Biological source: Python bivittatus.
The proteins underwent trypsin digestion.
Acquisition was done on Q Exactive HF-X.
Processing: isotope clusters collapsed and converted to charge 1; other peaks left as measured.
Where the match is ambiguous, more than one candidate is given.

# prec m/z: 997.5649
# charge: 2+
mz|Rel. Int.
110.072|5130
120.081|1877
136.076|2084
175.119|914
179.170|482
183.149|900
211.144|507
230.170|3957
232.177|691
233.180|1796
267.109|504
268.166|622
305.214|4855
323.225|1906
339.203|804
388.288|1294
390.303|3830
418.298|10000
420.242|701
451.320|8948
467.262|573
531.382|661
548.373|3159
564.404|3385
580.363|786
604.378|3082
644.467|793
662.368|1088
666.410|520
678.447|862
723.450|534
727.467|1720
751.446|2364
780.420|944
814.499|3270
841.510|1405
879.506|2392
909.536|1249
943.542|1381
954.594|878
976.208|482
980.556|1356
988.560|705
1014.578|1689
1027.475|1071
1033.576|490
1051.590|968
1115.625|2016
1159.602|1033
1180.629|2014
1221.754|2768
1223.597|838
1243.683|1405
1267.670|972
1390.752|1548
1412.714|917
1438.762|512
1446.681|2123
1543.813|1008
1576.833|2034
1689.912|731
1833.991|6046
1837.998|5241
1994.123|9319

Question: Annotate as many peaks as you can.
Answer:
418.298,b1+
1994.123,p+
451.320,y1+
305.214,intact tag
390.303,a1+
564.404,y2+
814.499,y4+
604.378,b2+
879.506,b4+
751.446,b3+
136.076,Y immonium
1576.833,y10+
1115.625,y7+
1180.629,b7+
120.081,F immonium
727.467,y3+
1014.578,y6+
1390.752,y9+
1243.683,y8+
943.542,y5+
980.556,b5+
1543.813,b10+
1267.670,b8+
1051.590,b6+
1412.714,b9-H2O+
988.560,p-H2O++
723.450,a3+
1033.576,b6-H2O+

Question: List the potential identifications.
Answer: (tmtpro)-IWFQTAESYLK(tmtpro), 0.99